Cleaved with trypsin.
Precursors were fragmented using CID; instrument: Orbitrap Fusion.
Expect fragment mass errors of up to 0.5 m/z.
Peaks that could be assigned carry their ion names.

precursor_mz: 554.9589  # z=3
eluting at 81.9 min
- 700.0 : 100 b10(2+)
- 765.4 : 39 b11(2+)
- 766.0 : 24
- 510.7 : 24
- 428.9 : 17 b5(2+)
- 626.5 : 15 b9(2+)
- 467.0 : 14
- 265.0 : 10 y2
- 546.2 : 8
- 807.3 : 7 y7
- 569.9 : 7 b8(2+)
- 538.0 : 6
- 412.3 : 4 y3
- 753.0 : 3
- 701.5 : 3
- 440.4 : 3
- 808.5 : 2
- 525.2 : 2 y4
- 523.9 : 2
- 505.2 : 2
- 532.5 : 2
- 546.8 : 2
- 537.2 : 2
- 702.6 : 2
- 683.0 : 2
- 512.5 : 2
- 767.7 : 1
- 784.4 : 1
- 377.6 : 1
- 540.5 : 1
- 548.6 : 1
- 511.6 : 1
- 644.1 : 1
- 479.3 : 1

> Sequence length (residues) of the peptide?
The peptide is 12 residues long.

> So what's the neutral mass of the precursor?
In daltons, 1661.855, from (m/z − 1.00728) × 3.

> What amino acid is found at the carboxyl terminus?
Aspartate, i.e. D.

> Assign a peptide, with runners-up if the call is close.
[+229.1629]-EIPMRPGQLFMD (confidence 99%)

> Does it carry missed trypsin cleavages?
There are none.

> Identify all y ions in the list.
y2, y3, y4 and y7.